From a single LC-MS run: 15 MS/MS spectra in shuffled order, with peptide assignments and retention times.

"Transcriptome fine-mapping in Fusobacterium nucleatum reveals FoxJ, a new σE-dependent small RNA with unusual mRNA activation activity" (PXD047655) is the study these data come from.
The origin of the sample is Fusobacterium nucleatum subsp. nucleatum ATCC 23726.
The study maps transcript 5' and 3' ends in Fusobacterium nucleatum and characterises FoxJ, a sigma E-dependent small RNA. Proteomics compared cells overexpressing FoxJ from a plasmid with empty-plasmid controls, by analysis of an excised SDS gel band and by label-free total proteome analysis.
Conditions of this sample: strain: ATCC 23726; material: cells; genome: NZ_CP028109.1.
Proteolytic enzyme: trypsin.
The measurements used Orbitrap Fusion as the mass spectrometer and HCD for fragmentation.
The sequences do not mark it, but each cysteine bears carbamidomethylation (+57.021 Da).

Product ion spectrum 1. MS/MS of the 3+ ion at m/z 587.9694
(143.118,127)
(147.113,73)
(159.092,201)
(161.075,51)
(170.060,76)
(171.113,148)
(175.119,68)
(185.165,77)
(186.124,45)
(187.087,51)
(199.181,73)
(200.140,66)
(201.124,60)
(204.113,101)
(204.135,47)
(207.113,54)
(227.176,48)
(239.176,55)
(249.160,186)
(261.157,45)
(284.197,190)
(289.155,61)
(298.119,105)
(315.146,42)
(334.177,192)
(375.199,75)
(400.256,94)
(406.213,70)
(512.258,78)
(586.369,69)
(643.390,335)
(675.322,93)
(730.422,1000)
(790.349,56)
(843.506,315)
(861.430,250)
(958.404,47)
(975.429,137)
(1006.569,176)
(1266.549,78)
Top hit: IGLIVGSFGQDYHNNK
Match confidence: very high
Close rivals: n/a
Annotated peaks:
(143.118,127) (a2)
(147.113,73) (y1)
(159.092,201) (n/a)
(161.075,51) (n/a)
(170.060,76) (n/a)
(171.113,148) (b2)
(175.119,68) (n/a)
(185.165,77) (n/a)
(186.124,45) (n/a)
(187.087,51) (n/a)
(199.181,73) (n/a)
(200.140,66) (n/a)
(201.124,60) (n/a)
(204.113,101) (n/a)
(204.135,47) (n/a)
(207.113,54) (n/a)
(227.176,48) (n/a)
(239.176,55) (n/a)
(249.160,186) (n/a)
(261.157,45) (y2)
(284.197,190) (b3)
(289.155,61) (n/a)
(298.119,105) (n/a)
(315.146,42) (n/a)
(334.177,192) (n/a)
(375.199,75) (y3)
(400.256,94) (n/a)
(406.213,70) (n/a)
(512.258,78) (y4)
(586.369,69) (n/a)
(643.390,335) (n/a)
(675.322,93) (y5)
(730.422,1000) (n/a)
(790.349,56) (y6)
(843.506,315) (n/a)
(861.430,250) (n/a)
(958.404,47) (y8-17)
(975.429,137) (y8)
(1006.569,176) (n/a)
(1266.549,78) (y11)
Retention time: 83.4 min

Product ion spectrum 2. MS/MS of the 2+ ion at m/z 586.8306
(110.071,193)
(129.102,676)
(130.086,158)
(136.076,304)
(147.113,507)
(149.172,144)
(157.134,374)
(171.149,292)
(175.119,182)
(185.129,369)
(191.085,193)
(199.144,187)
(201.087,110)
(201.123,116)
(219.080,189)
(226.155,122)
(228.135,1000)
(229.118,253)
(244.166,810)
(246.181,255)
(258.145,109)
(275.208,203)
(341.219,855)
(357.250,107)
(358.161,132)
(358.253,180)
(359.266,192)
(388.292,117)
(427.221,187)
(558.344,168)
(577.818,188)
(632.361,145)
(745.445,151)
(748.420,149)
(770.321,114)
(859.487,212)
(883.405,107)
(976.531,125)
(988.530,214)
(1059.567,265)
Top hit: IAENLDEIKK
Match confidence: very high
Close rivals: n/a
Annotated peaks:
(110.071,193) (n/a)
(129.102,676) (y1-18)
(130.086,158) (y1-17)
(136.076,304) (n/a)
(147.113,507) (y1)
(149.172,144) (n/a)
(157.134,374) (a2)
(171.149,292) (n/a)
(175.119,182) (n/a)
(185.129,369) (b2)
(191.085,193) (n/a)
(199.144,187) (n/a)
(201.087,110) (n/a)
(201.123,116) (n/a)
(219.080,189) (n/a)
(226.155,122) (n/a)
(228.135,1000) (n/a)
(229.118,253) (n/a)
(244.166,810) (n/a)
(246.181,255) (n/a)
(258.145,109) (n/a)
(275.208,203) (y2)
(341.219,855) (n/a)
(357.250,107) (n/a)
(358.161,132) (int(LDE))
(358.253,180) (n/a)
(359.266,192) (n/a)
(388.292,117) (y3)
(427.221,187) (n/a)
(558.344,168) (n/a)
(577.818,188) (n/a)
(632.361,145) (y5)
(745.445,151) (y6)
(748.420,149) (n/a)
(770.321,114) (n/a)
(859.487,212) (y7)
(883.405,107) (n/a)
(976.531,125) (n/a)
(988.530,214) (y8)
(1059.567,265) (y9)
Retention time: 50.1 min

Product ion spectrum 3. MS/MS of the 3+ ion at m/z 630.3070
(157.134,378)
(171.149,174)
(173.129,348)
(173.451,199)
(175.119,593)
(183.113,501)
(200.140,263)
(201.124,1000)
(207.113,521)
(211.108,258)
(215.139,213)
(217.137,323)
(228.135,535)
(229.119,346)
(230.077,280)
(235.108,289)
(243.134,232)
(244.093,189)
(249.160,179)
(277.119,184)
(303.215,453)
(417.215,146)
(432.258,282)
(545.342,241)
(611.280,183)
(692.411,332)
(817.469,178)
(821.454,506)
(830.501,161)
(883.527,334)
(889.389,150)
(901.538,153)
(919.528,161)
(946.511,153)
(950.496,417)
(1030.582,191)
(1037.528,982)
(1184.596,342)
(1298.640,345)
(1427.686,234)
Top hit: LNSFENFSEEFLEKR
Match confidence: very high
Close rivals: n/a
Annotated peaks:
(157.134,378) (n/a)
(171.149,174) (n/a)
(173.129,348) (n/a)
(173.451,199) (n/a)
(175.119,593) (y1)
(183.113,501) (n/a)
(200.140,263) (a2)
(201.124,1000) (n/a)
(207.113,521) (int(SF-28))
(211.108,258) (b2-17)
(215.139,213) (int(LE-28))
(217.137,323) (n/a)
(228.135,535) (b2)
(229.119,346) (n/a)
(230.077,280) (n/a)
(235.108,289) (int(SF))
(243.134,232) (int(LE))
(244.093,189) (int(EN))
(249.160,179) (n/a)
(277.119,184) (int(FE))
(303.215,453) (y2)
(417.215,146) (n/a)
(432.258,282) (y3)
(545.342,241) (y4)
(611.280,183) (n/a)
(692.411,332) (y5)
(817.469,178) (n/a)
(821.454,506) (y6)
(830.501,161) (n/a)
(883.527,334) (n/a)
(889.389,150) (n/a)
(901.538,153) (n/a)
(919.528,161) (n/a)
(946.511,153) (n/a)
(950.496,417) (y7)
(1030.582,191) (n/a)
(1037.528,982) (y8)
(1184.596,342) (y9)
(1298.640,345) (y10)
(1427.686,234) (y11)
Retention time: 104.5 min

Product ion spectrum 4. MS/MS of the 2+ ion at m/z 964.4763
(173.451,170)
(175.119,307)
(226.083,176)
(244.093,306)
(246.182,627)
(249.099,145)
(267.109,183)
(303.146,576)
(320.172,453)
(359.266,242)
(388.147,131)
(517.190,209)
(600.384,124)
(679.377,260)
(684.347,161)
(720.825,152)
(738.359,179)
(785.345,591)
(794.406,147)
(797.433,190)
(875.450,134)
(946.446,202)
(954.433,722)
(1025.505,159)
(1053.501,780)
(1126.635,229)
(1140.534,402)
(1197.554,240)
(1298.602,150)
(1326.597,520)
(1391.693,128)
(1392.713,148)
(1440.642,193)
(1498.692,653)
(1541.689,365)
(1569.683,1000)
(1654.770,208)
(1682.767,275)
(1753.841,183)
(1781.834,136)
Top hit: YRPSSFSEVSGENEIVK
Match confidence: very high
Close rivals: n/a
Annotated peaks:
(173.451,170) (n/a)
(175.119,307) (n/a)
(226.083,176) (int(EN-18))
(244.093,306) (int(EN))
(246.182,627) (y2)
(249.099,145) (n/a)
(267.109,183) (n/a)
(303.146,576) (b2-17)
(320.172,453) (b2)
(359.266,242) (y3)
(388.147,131) (int(SGEN))
(517.190,209) (n/a)
(600.384,124) (n/a)
(679.377,260) (n/a)
(684.347,161) (n/a)
(720.825,152) (b13(2+))
(738.359,179) (b6)
(785.345,591) (b14(2+))
(794.406,147) (n/a)
(797.433,190) (n/a)
(875.450,134) (y8)
(946.446,202) (n/a)
(954.433,722) (b8)
(1025.505,159) (a9)
(1053.501,780) (b9)
(1126.635,229) (n/a)
(1140.534,402) (b10)
(1197.554,240) (b11)
(1298.602,150) (a12)
(1326.597,520) (b12)
(1391.693,128) (n/a)
(1392.713,148) (n/a)
(1440.642,193) (b13)
(1498.692,653) (n/a)
(1541.689,365) (a14)
(1569.683,1000) (b14)
(1654.770,208) (a15)
(1682.767,275) (b15)
(1753.841,183) (a16)
(1781.834,136) (b16)
Retention time: 65.7 min

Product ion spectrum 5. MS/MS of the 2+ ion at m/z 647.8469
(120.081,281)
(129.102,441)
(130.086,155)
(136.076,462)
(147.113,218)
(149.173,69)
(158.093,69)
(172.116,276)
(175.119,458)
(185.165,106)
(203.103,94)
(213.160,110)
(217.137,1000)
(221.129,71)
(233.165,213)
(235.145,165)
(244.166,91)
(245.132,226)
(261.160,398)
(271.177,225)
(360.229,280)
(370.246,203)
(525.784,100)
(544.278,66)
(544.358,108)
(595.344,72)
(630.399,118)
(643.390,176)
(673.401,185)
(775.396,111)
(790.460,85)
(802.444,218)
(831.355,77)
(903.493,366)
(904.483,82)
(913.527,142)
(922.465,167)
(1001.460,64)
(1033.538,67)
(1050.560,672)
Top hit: MIFTEEQLRK
Match confidence: very high
Close rivals: n/a
Annotated peaks:
(120.081,281) (immonium F)
(129.102,441) (y1-18)
(130.086,155) (y1-17)
(136.076,462) (n/a)
(147.113,218) (y1)
(149.173,69) (n/a)
(158.093,69) (n/a)
(172.116,276) (n/a)
(175.119,458) (n/a)
(185.165,106) (n/a)
(203.103,94) (n/a)
(213.160,110) (n/a)
(217.137,1000) (a2)
(221.129,71) (n/a)
(233.165,213) (int(IF-28))
(235.145,165) (n/a)
(244.166,91) (n/a)
(245.132,226) (b2)
(261.160,398) (int(IF))
(271.177,225) (n/a)
(360.229,280) (n/a)
(370.246,203) (n/a)
(525.784,100) (y8(2+))
(544.278,66) (n/a)
(544.358,108) (y4)
(595.344,72) (n/a)
(630.399,118) (n/a)
(643.390,176) (n/a)
(673.401,185) (y5)
(775.396,111) (n/a)
(790.460,85) (n/a)
(802.444,218) (y6)
(831.355,77) (n/a)
(903.493,366) (y7)
(904.483,82) (n/a)
(913.527,142) (n/a)
(922.465,167) (n/a)
(1001.460,64) (n/a)
(1033.538,67) (y8-17)
(1050.560,672) (y8)
Retention time: 65.2 min

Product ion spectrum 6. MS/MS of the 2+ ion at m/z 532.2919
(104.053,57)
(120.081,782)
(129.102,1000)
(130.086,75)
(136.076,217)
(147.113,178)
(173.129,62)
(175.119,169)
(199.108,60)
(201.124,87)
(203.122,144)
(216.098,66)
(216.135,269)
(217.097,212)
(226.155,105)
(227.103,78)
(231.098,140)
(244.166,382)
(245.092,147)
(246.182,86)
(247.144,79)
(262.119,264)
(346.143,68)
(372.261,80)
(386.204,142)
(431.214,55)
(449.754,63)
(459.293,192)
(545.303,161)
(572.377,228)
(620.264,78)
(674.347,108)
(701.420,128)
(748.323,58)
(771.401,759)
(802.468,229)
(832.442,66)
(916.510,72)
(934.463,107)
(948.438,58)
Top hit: FNTEISKPK
Match confidence: very high
Close rivals: n/a
Annotated peaks:
(104.053,57) (n/a)
(120.081,782) (immonium F)
(129.102,1000) (y1-18)
(130.086,75) (y1-17)
(136.076,217) (n/a)
(147.113,178) (y1)
(173.129,62) (n/a)
(175.119,169) (n/a)
(199.108,60) (n/a)
(201.124,87) (n/a)
(203.122,144) (n/a)
(216.098,66) (n/a)
(216.135,269) (n/a)
(217.097,212) (n/a)
(226.155,105) (y2-18)
(227.103,78) (n/a)
(231.098,140) (n/a)
(244.166,382) (y2)
(245.092,147) (b2-17)
(246.182,86) (n/a)
(247.144,79) (n/a)
(262.119,264) (b2)
(346.143,68) (b3-17)
(372.261,80) (y3)
(386.204,142) (n/a)
(431.214,55) (int(TEIS))
(449.754,63) (y8-18(2+))
(459.293,192) (y4)
(545.303,161) (n/a)
(572.377,228) (y5)
(620.264,78) (n/a)
(674.347,108) (n/a)
(701.420,128) (y6)
(748.323,58) (n/a)
(771.401,759) (n/a)
(802.468,229) (y7)
(832.442,66) (n/a)
(916.510,72) (y8)
(934.463,107) (n/a)
(948.438,58) (n/a)
Probably mixed in: KYPELQER (2+, m/z 531.78): 175.12 y1; 545.30 y4; 674.35 y5; 771.40 y6; 934.46 y7
Retention time: 41.0 min

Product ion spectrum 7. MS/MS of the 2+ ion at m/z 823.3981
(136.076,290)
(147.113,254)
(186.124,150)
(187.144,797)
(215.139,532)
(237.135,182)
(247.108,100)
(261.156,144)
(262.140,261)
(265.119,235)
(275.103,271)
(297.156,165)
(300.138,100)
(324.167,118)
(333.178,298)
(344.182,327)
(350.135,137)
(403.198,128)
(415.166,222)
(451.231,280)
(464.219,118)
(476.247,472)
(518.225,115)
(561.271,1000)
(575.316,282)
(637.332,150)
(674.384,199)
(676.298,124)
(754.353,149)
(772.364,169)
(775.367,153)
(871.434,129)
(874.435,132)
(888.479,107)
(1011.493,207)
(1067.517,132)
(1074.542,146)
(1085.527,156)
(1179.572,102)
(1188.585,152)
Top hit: EYGVSVHVVDPMADK
Match confidence: very high
Close rivals: n/a
Annotated peaks:
(136.076,290) (immonium Y)
(147.113,254) (y1)
(186.124,150) (n/a)
(187.144,797) (n/a)
(215.139,532) (n/a)
(237.135,182) (int(VH))
(247.108,100) (n/a)
(261.156,144) (n/a)
(262.140,261) (y2)
(265.119,235) (a2)
(275.103,271) (b2-18)
(297.156,165) (n/a)
(300.138,100) (int(PMA))
(324.167,118) (int(SVH))
(333.178,298) (y3)
(344.182,327) (n/a)
(350.135,137) (b3)
(403.198,128) (n/a)
(415.166,222) (int(DPMA))
(451.231,280) (int(HVVD))
(464.219,118) (y4)
(476.247,472) (n/a)
(518.225,115) (b5-18)
(561.271,1000) (y5)
(575.316,282) (n/a)
(637.332,150) (n/a)
(674.384,199) (n/a)
(676.298,124) (y6)
(754.353,149) (b7-18)
(772.364,169) (b7)
(775.367,153) (y7)
(871.434,129) (b8)
(874.435,132) (y8)
(888.479,107) (n/a)
(1011.493,207) (y9)
(1067.517,132) (b10-18)
(1074.542,146) (n/a)
(1085.527,156) (b10)
(1179.572,102) (n/a)
(1188.585,152) (n/a)
Probably mixed in: TIEINGEDVVVSQGGK (2+, m/z 822.93): 215.14 b2; 261.16 y3; 344.18 b3; 476.25 y5; 575.32 y6; 674.38 y7; 888.48 y9; 1074.54 y11; 1188.59 y12
Retention time: 74.8 min

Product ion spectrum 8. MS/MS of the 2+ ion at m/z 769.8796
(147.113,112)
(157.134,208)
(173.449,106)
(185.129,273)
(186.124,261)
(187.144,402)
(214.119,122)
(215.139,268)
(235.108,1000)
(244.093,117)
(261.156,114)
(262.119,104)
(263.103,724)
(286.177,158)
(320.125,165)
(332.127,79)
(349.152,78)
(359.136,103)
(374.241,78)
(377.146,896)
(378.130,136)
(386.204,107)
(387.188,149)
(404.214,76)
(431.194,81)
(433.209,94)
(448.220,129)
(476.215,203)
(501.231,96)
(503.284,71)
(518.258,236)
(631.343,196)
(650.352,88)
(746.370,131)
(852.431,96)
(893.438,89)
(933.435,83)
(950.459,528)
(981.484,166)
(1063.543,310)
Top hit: DFNVIGFDLNQEK
Match confidence: very high
Close rivals: n/a
Annotated peaks:
(147.113,112) (y1)
(157.134,208) (n/a)
(173.449,106) (n/a)
(185.129,273) (n/a)
(186.124,261) (int(NV-28))
(187.144,402) (n/a)
(214.119,122) (int(NV))
(215.139,268) (n/a)
(235.108,1000) (a2)
(244.093,117) (n/a)
(261.156,114) (n/a)
(262.119,104) (int(FN))
(263.103,724) (b2)
(286.177,158) (n/a)
(320.125,165) (int(GFD))
(332.127,79) (n/a)
(349.152,78) (a3)
(359.136,103) (b3-18)
(374.241,78) (n/a)
(377.146,896) (b3)
(378.130,136) (n/a)
(386.204,107) (y3-18)
(387.188,149) (y3-17)
(404.214,76) (y3)
(431.194,81) (n/a)
(433.209,94) (int(IGFD))
(448.220,129) (a4)
(476.215,203) (b4)
(501.231,96) (y4-17)
(503.284,71) (n/a)
(518.258,236) (y4)
(631.343,196) (y5)
(650.352,88) (n/a)
(746.370,131) (y6)
(852.431,96) (n/a)
(893.438,89) (y7)
(933.435,83) (y8-17)
(950.459,528) (y8)
(981.484,166) (n/a)
(1063.543,310) (y9)
Retention time: 104.1 min

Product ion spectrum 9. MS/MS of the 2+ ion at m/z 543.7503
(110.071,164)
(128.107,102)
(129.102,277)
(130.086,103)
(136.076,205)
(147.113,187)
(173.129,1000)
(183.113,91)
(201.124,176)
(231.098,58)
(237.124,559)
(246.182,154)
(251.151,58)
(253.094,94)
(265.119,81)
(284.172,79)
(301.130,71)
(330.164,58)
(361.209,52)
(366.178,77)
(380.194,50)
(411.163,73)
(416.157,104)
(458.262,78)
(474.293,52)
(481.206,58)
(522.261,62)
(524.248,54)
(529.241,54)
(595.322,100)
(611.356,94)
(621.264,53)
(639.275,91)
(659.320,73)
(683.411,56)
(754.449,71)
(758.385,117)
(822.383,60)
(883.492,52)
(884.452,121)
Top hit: TYYHDLM(+15.99)K
Match confidence: very high
Close rivals: n/a
Annotated peaks:
(110.071,164) (immonium H)
(128.107,102) (n/a)
(129.102,277) (y1-18)
(130.086,103) (y1-17)
(136.076,205) (immonium Y)
(147.113,187) (y1)
(173.129,1000) (n/a)
(183.113,91) (n/a)
(201.124,176) (n/a)
(231.098,58) (n/a)
(237.124,559) (a2)
(246.182,154) (n/a)
(251.151,58) (n/a)
(253.094,94) (n/a)
(265.119,81) (b2)
(284.172,79) (n/a)
(301.130,71) (n/a)
(330.164,58) (y5(2+))
(361.209,52) (n/a)
(366.178,77) (int(HDL))
(380.194,50) (n/a)
(411.163,73) (n/a)
(416.157,104) (int(YHD))
(458.262,78) (y4-64)
(474.293,52) (n/a)
(481.206,58) (n/a)
(522.261,62) (y4)
(524.248,54) (n/a)
(529.241,54) (int(YHDL))
(595.322,100) (y5-64)
(611.356,94) (n/a)
(621.264,53) (n/a)
(639.275,91) (n/a)
(659.320,73) (y5)
(683.411,56) (n/a)
(754.449,71) (n/a)
(758.385,117) (y6-64)
(822.383,60) (y6)
(883.492,52) (n/a)
(884.452,121) (n/a)
Retention time: 40.7 min

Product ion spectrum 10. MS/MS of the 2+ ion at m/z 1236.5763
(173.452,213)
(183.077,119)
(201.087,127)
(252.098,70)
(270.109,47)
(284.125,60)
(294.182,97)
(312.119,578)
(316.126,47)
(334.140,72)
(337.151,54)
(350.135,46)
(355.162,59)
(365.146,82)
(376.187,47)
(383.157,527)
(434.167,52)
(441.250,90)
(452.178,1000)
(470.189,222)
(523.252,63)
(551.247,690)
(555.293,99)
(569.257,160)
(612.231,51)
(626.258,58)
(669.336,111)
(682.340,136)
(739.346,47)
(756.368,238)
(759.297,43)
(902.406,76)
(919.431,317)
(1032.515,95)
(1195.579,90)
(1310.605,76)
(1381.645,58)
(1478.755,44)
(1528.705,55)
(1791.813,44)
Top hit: (-17.03)-QAEASVLFDFADYIYSNNFFK
Match confidence: very high
Close rivals: n/a
Annotated peaks:
(173.452,213) (n/a)
(183.077,119) (b2)
(201.087,127) (int(AE))
(252.098,70) (n/a)
(270.109,47) (n/a)
(284.125,60) (a3)
(294.182,97) (y2)
(312.119,578) (b3)
(316.126,47) (int(SNN))
(334.140,72) (int(DFA))
(337.151,54) (n/a)
(350.135,46) (int(ADY))
(355.162,59) (a4)
(365.146,82) (b4-18)
(376.187,47) (int(LFD))
(383.157,527) (b4)
(434.167,52) (n/a)
(441.250,90) (y3)
(452.178,1000) (b5-18)
(470.189,222) (b5)
(523.252,63) (int(LFDF))
(551.247,690) (b6-18)
(555.293,99) (y4)
(569.257,160) (b6)
(612.231,51) (n/a)
(626.258,58) (n/a)
(669.336,111) (y5)
(682.340,136) (b7)
(739.346,47) (y6-17)
(756.368,238) (y6)
(759.297,43) (n/a)
(902.406,76) (y7-17)
(919.431,317) (y7)
(1032.515,95) (y8)
(1195.579,90) (y9)
(1310.605,76) (y10)
(1381.645,58) (y11)
(1478.755,44) (n/a)
(1528.705,55) (y12)
(1791.813,44) (n/a)
Retention time: 134.3 min

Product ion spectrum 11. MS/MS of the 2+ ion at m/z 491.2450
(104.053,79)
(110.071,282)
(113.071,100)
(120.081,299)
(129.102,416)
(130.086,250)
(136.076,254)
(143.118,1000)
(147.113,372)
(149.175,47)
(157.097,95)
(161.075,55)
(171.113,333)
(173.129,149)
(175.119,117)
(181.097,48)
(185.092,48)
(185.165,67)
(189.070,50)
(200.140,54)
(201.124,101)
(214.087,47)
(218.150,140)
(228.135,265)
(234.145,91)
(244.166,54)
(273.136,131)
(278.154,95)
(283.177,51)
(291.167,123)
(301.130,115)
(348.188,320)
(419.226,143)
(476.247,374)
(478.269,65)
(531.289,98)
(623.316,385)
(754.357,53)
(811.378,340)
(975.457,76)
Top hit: AVGMFGAGGSK
Match confidence: very high
Close rivals: n/a
Annotated peaks:
(104.053,79) (immonium M)
(110.071,282) (n/a)
(113.071,100) (n/a)
(120.081,299) (immonium F)
(129.102,416) (y1-18)
(130.086,250) (y1-17)
(136.076,254) (n/a)
(143.118,1000) (a2)
(147.113,372) (y1)
(149.175,47) (n/a)
(157.097,95) (int(VG))
(161.075,55) (int(GM-28))
(171.113,333) (b2)
(173.129,149) (n/a)
(175.119,117) (n/a)
(181.097,48) (n/a)
(185.092,48) (n/a)
(185.165,67) (n/a)
(189.070,50) (int(GM))
(200.140,54) (a3)
(201.124,101) (n/a)
(214.087,47) (n/a)
(218.150,140) (n/a)
(228.135,265) (b3)
(234.145,91) (y2)
(244.166,54) (n/a)
(273.136,131) (n/a)
(278.154,95) (n/a)
(283.177,51) (n/a)
(291.167,123) (y3)
(301.130,115) (n/a)
(348.188,320) (y4)
(419.226,143) (y5)
(476.247,374) (y6)
(478.269,65) (n/a)
(531.289,98) (n/a)
(623.316,385) (y7)
(754.357,53) (y8)
(811.378,340) (y9)
(975.457,76) (n/a)
Retention time: 53.9 min

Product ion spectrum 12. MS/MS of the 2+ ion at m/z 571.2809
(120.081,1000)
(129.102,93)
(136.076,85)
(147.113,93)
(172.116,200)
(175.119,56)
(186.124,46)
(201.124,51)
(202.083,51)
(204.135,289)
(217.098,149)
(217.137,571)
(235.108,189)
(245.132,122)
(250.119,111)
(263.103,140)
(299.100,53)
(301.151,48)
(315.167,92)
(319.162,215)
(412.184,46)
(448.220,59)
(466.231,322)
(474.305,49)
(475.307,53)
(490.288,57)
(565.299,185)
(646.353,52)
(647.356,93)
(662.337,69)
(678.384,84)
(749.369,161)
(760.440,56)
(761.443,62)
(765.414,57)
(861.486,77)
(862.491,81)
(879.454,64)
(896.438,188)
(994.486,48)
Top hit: FDNSLVFDGK
Match confidence: very high
Close rivals: n/a
Annotated peaks:
(120.081,1000) (immonium F)
(129.102,93) (y1-18)
(136.076,85) (n/a)
(147.113,93) (y1)
(172.116,200) (n/a)
(175.119,56) (n/a)
(186.124,46) (y2-18)
(201.124,51) (int(SL))
(202.083,51) (int(NS))
(204.135,289) (y2)
(217.098,149) (n/a)
(217.137,571) (n/a)
(235.108,189) (a2)
(245.132,122) (n/a)
(250.119,111) (n/a)
(263.103,140) (b2)
(299.100,53) (n/a)
(301.151,48) (y3-18)
(315.167,92) (int(NSL))
(319.162,215) (y3)
(412.184,46) (n/a)
(448.220,59) (y4-18)
(466.231,322) (y4)
(474.305,49) (n/a)
(475.307,53) (n/a)
(490.288,57) (n/a)
(565.299,185) (y5)
(646.353,52) (n/a)
(647.356,93) (n/a)
(662.337,69) (n/a)
(678.384,84) (y6)
(749.369,161) (n/a)
(760.440,56) (n/a)
(761.443,62) (n/a)
(765.414,57) (y7)
(861.486,77) (n/a)
(862.491,81) (n/a)
(879.454,64) (y8)
(896.438,188) (n/a)
(994.486,48) (y9)
Probably mixed in: MLFSGDETLK (2+, m/z 570.78): 245.13 b2; 490.29 y4; 662.34 y6; 749.37 y7; 896.44 y8
Retention time: 75.6 min

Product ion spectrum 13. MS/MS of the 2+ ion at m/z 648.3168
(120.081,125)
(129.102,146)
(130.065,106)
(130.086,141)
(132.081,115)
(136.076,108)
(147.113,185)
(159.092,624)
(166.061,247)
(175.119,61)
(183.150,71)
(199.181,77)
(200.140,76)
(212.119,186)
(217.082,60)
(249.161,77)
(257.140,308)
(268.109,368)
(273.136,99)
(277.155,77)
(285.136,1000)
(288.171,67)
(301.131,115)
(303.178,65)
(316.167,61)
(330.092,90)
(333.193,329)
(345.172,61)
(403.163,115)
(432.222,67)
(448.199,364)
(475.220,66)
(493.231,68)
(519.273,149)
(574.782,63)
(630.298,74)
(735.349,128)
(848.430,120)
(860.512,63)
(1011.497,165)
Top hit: FHYISEWWK
Match confidence: very high
Close rivals: n/a
Annotated peaks:
(120.081,125) (immonium F)
(129.102,146) (y1-18)
(130.065,106) (n/a)
(130.086,141) (y1-17)
(132.081,115) (n/a)
(136.076,108) (immonium Y)
(147.113,185) (y1)
(159.092,624) (immonium W)
(166.061,247) (n/a)
(175.119,61) (n/a)
(183.150,71) (n/a)
(199.181,77) (n/a)
(200.140,76) (n/a)
(212.119,186) (n/a)
(217.082,60) (int(SE))
(249.161,77) (int(YI-28))
(257.140,308) (a2)
(268.109,368) (n/a)
(273.136,99) (int(HY-28))
(277.155,77) (int(YI))
(285.136,1000) (b2)
(288.171,67) (n/a)
(301.131,115) (int(HY))
(303.178,65) (n/a)
(316.167,61) (y2-17)
(330.092,90) (n/a)
(333.193,329) (y2)
(345.172,61) (n/a)
(403.163,115) (int(SEW))
(432.222,67) (n/a)
(448.199,364) (b3)
(475.220,66) (n/a)
(493.231,68) (int(YISE))
(519.273,149) (y3)
(574.782,63) (y8(2+))
(630.298,74) (n/a)
(735.349,128) (y5)
(848.430,120) (y6)
(860.512,63) (n/a)
(1011.497,165) (y7)
Retention time: 90.8 min

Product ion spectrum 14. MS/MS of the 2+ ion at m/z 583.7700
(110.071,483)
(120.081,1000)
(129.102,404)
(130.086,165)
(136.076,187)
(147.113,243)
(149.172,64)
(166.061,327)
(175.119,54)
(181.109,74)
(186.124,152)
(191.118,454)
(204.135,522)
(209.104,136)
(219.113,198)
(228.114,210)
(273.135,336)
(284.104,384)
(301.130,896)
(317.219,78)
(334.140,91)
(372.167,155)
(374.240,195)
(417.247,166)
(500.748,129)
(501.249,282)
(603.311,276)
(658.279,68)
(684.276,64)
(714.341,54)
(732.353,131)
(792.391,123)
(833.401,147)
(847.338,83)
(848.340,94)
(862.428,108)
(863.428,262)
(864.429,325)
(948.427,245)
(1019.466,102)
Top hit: FADTEGEGNVK
Match confidence: very high
Close rivals: n/a
Annotated peaks:
(110.071,483) (n/a)
(120.081,1000) (immonium F)
(129.102,404) (y1-18)
(130.086,165) (y1-17)
(136.076,187) (n/a)
(147.113,243) (y1)
(149.172,64) (n/a)
(166.061,327) (n/a)
(175.119,54) (n/a)
(181.109,74) (n/a)
(186.124,152) (n/a)
(191.118,454) (a2)
(204.135,522) (n/a)
(209.104,136) (n/a)
(219.113,198) (b2)
(228.114,210) (n/a)
(273.135,336) (n/a)
(284.104,384) (n/a)
(301.130,896) (n/a)
(317.219,78) (n/a)
(334.140,91) (b3)
(372.167,155) (n/a)
(374.240,195) (n/a)
(417.247,166) (y4)
(500.748,129) (n/a)
(501.249,282) (n/a)
(603.311,276) (y6)
(658.279,68) (n/a)
(684.276,64) (n/a)
(714.341,54) (y7-18)
(732.353,131) (y7)
(792.391,123) (n/a)
(833.401,147) (y8)
(847.338,83) (n/a)
(848.340,94) (n/a)
(862.428,108) (n/a)
(863.428,262) (n/a)
(864.429,325) (n/a)
(948.427,245) (y9)
(1019.466,102) (y10)
Retention time: 36.8 min

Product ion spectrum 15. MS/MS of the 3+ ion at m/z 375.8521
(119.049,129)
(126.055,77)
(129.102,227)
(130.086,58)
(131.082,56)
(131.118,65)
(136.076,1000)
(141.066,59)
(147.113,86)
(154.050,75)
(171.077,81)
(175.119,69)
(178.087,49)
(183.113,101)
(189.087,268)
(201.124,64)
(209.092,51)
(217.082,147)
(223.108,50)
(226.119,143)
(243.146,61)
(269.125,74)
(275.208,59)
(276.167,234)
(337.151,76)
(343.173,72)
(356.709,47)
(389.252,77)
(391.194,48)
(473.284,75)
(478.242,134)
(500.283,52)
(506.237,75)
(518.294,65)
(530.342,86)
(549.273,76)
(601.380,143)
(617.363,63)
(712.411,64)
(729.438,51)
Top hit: YSEEVENKK
Match confidence: very high
Close rivals: n/a
Annotated peaks:
(119.049,129) (n/a)
(126.055,77) (n/a)
(129.102,227) (y1-18)
(130.086,58) (y1-17)
(131.082,56) (n/a)
(131.118,65) (n/a)
(136.076,1000) (immonium Y)
(141.066,59) (n/a)
(147.113,86) (y1)
(154.050,75) (n/a)
(171.077,81) (n/a)
(175.119,69) (n/a)
(178.087,49) (n/a)
(183.113,101) (n/a)
(189.087,268) (n/a)
(201.124,64) (n/a)
(209.092,51) (n/a)
(217.082,147) (n/a)
(223.108,50) (a2)
(226.119,143) (n/a)
(243.146,61) (n/a)
(269.125,74) (n/a)
(275.208,59) (y2)
(276.167,234) (n/a)
(337.151,76) (n/a)
(343.173,72) (n/a)
(356.709,47) (n/a)
(389.252,77) (y3)
(391.194,48) (n/a)
(473.284,75) (n/a)
(478.242,134) (n/a)
(500.283,52) (y4-18)
(506.237,75) (n/a)
(518.294,65) (y4)
(530.342,86) (n/a)
(549.273,76) (n/a)
(601.380,143) (n/a)
(617.363,63) (y5)
(712.411,64) (n/a)
(729.438,51) (n/a)
Retention time: 24.7 min